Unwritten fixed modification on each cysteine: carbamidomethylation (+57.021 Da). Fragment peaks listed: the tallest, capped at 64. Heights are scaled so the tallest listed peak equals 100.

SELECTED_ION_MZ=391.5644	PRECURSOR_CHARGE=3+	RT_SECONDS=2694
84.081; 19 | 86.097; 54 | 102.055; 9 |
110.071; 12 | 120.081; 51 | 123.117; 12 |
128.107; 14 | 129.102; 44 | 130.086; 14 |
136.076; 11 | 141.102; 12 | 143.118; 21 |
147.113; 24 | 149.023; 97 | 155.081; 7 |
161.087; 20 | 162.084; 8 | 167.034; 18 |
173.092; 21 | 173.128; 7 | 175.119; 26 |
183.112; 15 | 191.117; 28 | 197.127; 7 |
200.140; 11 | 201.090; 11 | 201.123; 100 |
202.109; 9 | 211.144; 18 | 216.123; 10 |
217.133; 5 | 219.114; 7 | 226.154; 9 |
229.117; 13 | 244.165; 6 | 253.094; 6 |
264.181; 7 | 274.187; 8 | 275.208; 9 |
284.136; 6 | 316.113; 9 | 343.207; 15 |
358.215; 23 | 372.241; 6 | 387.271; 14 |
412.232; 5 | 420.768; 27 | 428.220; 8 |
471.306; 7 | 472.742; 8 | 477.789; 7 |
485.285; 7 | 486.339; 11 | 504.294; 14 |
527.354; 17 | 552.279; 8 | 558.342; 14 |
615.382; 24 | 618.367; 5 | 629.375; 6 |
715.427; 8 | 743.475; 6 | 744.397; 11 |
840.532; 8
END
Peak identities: y1 = 175.119 | y2 = 274.187 | y3 = 387.271 | y4 = 486.339 | y5 = 615.382 | y6 = 743.475 | y6 2+ = 372.241 | y7 = 840.532 | y7 2+ = 420.768 | y8 2+ = 477.789 | b2 = 219.114 | a2 = 191.117 | imm K-NH3 = 84.081 | imm L/I = 86.097 | imm E = 102.055 | imm F = 120.081
Potential peptides:
1. AFNPKEVLVR - 99%
Chemical formula: C54H89N15O14
Calculated monoisotopic mass: 1171.6713 Da
Intensity explained: 29%
Bonds covered: 8 of 9
Measured neutral mass: 1171.671 Da
Likely also present: NIEVPFKPAR [z=3] - y3 = 343.207 | y4 = 471.306 | y5 = 618.367 | y6 = 715.427

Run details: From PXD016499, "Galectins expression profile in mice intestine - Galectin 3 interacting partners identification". Origin (species): Mus musculus. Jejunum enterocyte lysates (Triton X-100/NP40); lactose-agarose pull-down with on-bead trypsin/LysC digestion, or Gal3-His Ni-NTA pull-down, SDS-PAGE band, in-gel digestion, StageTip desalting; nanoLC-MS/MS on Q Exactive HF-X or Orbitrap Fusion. Experimental condition: strain: C57BL/6; material: jejunum enterocytes. The peptides come from proteins digested with trypsin. The data were collected using HCD fragmentation.